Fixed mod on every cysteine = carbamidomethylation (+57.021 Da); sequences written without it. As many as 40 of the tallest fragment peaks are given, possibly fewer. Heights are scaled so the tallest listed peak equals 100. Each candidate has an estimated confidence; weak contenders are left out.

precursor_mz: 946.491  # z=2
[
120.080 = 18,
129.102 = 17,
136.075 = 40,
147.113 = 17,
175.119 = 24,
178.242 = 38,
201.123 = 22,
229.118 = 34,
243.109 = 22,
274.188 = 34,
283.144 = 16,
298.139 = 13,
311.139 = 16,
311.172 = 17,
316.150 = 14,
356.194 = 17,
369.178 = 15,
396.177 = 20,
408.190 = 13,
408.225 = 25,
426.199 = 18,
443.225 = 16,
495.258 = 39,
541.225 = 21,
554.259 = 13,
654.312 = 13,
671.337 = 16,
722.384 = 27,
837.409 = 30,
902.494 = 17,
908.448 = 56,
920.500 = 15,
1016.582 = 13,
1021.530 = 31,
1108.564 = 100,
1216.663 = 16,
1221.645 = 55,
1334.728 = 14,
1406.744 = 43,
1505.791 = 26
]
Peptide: VESAGNLLSIADNLSNFK (low, 50%); VESAGNLLSLADNLSNFK (low, 50%)
Neutral mass: 1890.967 Da
Interpreted peaks (best match): Imm-F = 120.08; y1-18 = 129.10; y1 = 147.11; a2 = 201.12; b2 = 229.12; internal-AGN = 243.11; b3-18 = 298.14; b3 = 316.15; internal-AGNL = 356.19; b4-18 = 369.18; y3 = 408.23; b5-18 = 426.20; y4 = 495.26; b6-17 = 541.23; b7-17 = 654.31; b7 = 671.34; y6 = 722.38; y7 = 837.41; y8 = 908.45; y9 = 1021.53; y10 = 1108.56; y11 = 1221.65; y12 = 1334.73; y14 = 1505.79

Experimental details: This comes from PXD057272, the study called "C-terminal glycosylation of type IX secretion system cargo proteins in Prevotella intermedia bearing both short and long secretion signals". Taxonomy: Prevotella intermedia ATCC 25611 = DSM 20706. Recorded for this sample: strain: ATCC 25611; medium: brain-heart infusion and tryptic soy broth with hemin, vitamin K and cysteine; time: 24 h growth. Peptides were generated by digestion with trypsin. MS instrument: Orbitrap Fusion Lumos.